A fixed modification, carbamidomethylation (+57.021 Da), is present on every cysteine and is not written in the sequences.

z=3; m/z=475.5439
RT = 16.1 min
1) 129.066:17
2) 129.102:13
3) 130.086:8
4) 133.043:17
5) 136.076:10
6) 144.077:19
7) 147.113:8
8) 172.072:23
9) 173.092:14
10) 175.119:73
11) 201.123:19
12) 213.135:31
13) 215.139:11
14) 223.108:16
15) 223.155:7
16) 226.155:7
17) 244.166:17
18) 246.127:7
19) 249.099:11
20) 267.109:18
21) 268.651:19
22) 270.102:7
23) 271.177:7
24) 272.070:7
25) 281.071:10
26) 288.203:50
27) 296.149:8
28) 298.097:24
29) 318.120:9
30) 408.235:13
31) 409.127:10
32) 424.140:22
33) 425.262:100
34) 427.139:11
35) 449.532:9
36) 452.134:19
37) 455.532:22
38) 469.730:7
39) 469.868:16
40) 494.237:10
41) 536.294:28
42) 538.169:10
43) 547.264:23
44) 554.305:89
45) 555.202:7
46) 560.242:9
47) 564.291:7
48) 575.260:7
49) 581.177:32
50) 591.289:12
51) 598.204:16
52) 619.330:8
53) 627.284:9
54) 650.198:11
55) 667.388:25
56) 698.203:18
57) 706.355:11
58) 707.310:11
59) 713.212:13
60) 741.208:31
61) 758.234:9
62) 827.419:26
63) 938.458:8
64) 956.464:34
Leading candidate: [Carbamyl]-QCHECIEHIR
Match probability: 99%
Theoretical neutral mass: 1423.6085 Da
Mass error: +1.0 ppm
Matched intensity: 68%
Protein match: Probable serine carboxypeptidase CPVL (CPVL, Q9H3G5)
Location: 270-279
Taxon: Homo sapiens
Labelled peaks: 133.043 is Imm-C(cam), 144.077 is a1, 172.072 is b1, 175.119 is y1, 213.135 is y3^2, 249.099 is internal-HE-H2O, 267.109 is internal-HE, 268.651 is y4-H2O^2, 270.102 is internal-CH-CO, 271.177 is y2-NH3, 288.203 is y2, 298.097 is internal-CH, 408.235 is y3-NH3, 409.127 is internal-CHE-H2O, 425.262 is y3, 427.139 is internal-CHE, 452.134 is b3-NH3, 469.730 is y7-H2O^2, 469.868 is precursor-NH3^3, 536.294 is y4-H2O, 547.264 is y8^2, 554.305 is y4, 581.177 is b4-NH3, 598.204 is b4, 627.284 is y9^2, 667.388 is y5, 741.208 is b5-NH3, 758.234 is b5, 827.419 is y6, 938.458 is y7-H2O, 956.464 is y7

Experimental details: The analysed material came from Homo sapiens. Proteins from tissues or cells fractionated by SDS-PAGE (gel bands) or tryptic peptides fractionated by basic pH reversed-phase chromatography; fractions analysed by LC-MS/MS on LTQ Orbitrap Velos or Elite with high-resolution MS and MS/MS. Recorded for this sample: clinical group: histologically normal; time: adult; material: monocytes; extract: basic reversed-phase peptide fractionation; method: basic reversed-phase fractionation, LTQ Orbitrap Elite; fraction: 11. Digestion: trypsin. Fragmentation = HCD.